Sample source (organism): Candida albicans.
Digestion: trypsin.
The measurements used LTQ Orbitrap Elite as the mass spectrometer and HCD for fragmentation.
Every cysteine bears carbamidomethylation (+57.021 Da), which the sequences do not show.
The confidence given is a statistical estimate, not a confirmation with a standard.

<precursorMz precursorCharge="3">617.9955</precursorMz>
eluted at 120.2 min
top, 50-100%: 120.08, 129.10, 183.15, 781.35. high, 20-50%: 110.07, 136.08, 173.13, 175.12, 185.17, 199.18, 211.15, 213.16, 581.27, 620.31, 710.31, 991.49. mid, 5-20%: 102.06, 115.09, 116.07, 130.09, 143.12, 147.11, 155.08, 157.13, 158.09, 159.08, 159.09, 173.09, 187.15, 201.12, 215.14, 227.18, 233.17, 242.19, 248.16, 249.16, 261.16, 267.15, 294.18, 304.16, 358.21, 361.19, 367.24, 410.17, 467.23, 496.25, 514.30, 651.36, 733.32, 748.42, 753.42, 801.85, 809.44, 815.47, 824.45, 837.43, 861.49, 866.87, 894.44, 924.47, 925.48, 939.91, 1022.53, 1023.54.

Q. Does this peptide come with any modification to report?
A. No.

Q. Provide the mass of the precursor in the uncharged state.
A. 1850.965 Da, the result of (m/z minus 1.00728) times 3.

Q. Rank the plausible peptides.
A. IKPIFFDPLAENYER
ID confidence: 99%

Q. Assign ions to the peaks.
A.
ion	m/z
Imm-E	102.06
Imm-F	120.08
Imm-Y	136.08
y1-17	158.09
y1	175.12
b2	242.19
y2	304.16
internal PIF	358.21
internal FFD	410.17
y3	467.23
y8(2+)	496.25
y4	581.27
internal PIFFD	620.31
y5	710.31
y6	781.35
b7	861.49
y7	894.44
y8	991.49